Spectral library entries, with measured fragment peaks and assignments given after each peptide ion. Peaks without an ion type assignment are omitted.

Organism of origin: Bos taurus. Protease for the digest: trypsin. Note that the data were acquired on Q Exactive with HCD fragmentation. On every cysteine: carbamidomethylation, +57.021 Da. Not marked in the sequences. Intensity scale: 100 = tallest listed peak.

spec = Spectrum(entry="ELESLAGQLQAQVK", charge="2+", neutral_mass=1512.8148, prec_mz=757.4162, mz_values=np.array([147.113, 173.129, 199.072, 201.123, 215.139, 217.083, 225.123, 243.135, 246.181, 312.155, 330.166, 354.167, 372.178, 374.241, 441.197, 445.277, 459.210, 554.284, 573.338, 625.316, 686.419, 810.391, 814.471, 871.501, 925.509, 942.537, 1055.624, 1142.656, 1271.689]), intensity_values=np.array([17, 7, 7, 13, 34, 10, 20, 26, 7, 21, 8, 14, 10, 10, 23, 22, 8, 13, 15, 8, 21, 6, 9, 99, 7, 100, 15, 28, 11]), annotation=["y1", "internal SL-CO", "internal ES-H2O", "internal SL", "a2", "internal ES", "b2-H2O", "b2", "y2", "internal LES-H2O", "internal LES", "b3-H2O", "b3", "y3", "b4-H2O", "y4", "b4", "b5-H2O", "y5", "b6-H2O", "y6", "b8-H2O", "y7", "y8", "y9-NH3", "y9", "y10", "y11", "y12"])
Posterior probability: 99%

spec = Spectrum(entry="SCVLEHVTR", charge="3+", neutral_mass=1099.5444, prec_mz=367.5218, mz_values=np.array([158.092, 175.119, 248.070, 256.651, 276.166, 312.167, 375.236, 377.715, 427.249, 495.266, 512.295, 641.338, 754.422]), intensity_values=np.array([20, 80, 32, 78, 37, 44, 49, 64, 47, 23, 67, 100, 59]), annotation=["y1-NH3", "y1", "b2", "y4²⁺", "y2", "y5-H2O²⁺", "y3", "y6²⁺", "y7²⁺", "y4-NH3", "y4", "y5", "y6"])
Posterior probability: 99%

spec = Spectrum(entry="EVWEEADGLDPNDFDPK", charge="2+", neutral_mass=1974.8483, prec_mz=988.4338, mz_values=np.array([147.113, 159.092, 201.123, 226.155, 229.119, 244.166, 259.091, 288.134, 316.128, 330.128, 359.191, 397.186, 415.196, 445.170, 526.222, 544.238, 589.225, 655.271, 673.280, 726.315, 744.310, 832.383, 874.363, 898.353, 916.363, 947.407, 1117.500, 1215.518, 1232.542, 1303.583, 1432.623, 1561.664]), intensity_values=np.array([27, 62, 14, 10, 9, 71, 9, 5, 40, 5, 12, 23, 15, 31, 9, 16, 54, 10, 11, 9, 7, 100, 14, 9, 9, 41, 28, 6, 29, 26, 14, 16]), annotation=["y1", "W immonium", "a2", "y2-H2O", "b2", "y2", "internal EE", "internal WE-CO", "internal WE", "internal EEA", "y3", "b3-H2O", "b3", "internal WEE", "b4-H2O", "b4", "internal PNDFD", "b5-H2O", "b5", "b6-H2O", "b6", "y7", "y15²⁺", "b8-H2O", "b8", "y8", "y10", "y11-NH3", "y11", "y12", "y13", "y14"])
Posterior probability: 99%

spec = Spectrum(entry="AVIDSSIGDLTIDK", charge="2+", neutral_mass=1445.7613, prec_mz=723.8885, mz_values=np.array([143.118, 147.113, 171.113, 262.140, 476.271, 761.402, 874.481, 961.525, 1048.554, 1163.576, 1276.672]), intensity_values=np.array([100, 11, 67, 8, 7, 23, 10, 11, 17, 23, 15]), annotation=["a2", "y1", "b2", "y2", "y4", "y7", "y8", "y9", "y10", "y11", "y12"])
Posterior probability: 99%

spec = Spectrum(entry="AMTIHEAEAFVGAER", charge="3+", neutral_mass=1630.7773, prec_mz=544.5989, mz_values=np.array([175.089, 175.119, 257.141, 375.196, 432.220, 513.277, 531.289, 608.294, 678.355, 749.397, 754.356, 883.400, 954.438, 1101.509]), intensity_values=np.array([12, 28, 6, 9, 100, 16, 51, 11, 17, 7, 6, 17, 36, 15]), annotation=["a2", "y1", "y5-H2O²⁺", "y3", "y4", "y5-H2O", "y5", "y11²⁺", "y6", "y7", "b7", "b8", "b9", "b10"])
Posterior probability: 99%